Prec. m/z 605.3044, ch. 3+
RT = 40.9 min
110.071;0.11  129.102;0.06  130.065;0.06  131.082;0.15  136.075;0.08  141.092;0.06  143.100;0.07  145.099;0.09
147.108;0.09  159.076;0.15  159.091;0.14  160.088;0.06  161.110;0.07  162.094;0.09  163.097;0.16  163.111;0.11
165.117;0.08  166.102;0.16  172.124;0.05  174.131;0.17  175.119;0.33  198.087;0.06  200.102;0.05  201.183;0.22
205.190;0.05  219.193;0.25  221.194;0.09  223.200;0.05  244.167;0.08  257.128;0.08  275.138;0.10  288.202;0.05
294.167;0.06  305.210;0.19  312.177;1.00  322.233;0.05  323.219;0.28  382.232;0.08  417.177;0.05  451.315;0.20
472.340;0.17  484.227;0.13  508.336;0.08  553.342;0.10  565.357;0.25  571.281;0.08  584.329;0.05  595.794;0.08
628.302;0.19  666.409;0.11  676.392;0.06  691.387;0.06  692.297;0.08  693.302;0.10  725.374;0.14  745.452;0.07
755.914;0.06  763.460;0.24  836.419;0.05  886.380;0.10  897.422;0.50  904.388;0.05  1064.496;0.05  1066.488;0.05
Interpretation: SAEGASFTWNPTGGK[iTRAQ8plex]
Assignment confidence: 90%
Not ruled out: none in contention
Mods: an iTRAQ 8-plex tag on K15
Molecular formula: C73[13C]7H120N21[15N]O26
Theoretical neutral mass: 1812.8949 Da
Mass error: -2.0 ppm
Intensity explained: 20%
Observed mass: 1812.891 Da
Fragment annotation: a2 = 131.082, b2 = 159.076, Imm-W = 159.091, intact tag = 305.210, y5^2 = 382.232, y1 = 451.315, y2 = 508.336, y3 = 565.357, y4 = 666.409, y5-H2O = 745.452, y5 = 763.460

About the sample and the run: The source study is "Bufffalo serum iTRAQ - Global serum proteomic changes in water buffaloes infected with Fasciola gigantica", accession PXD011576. This sample is of Bos taurus origin. Peptides were generated by digestion with trypsin. Acquired on LTQ Orbitrap with HCD.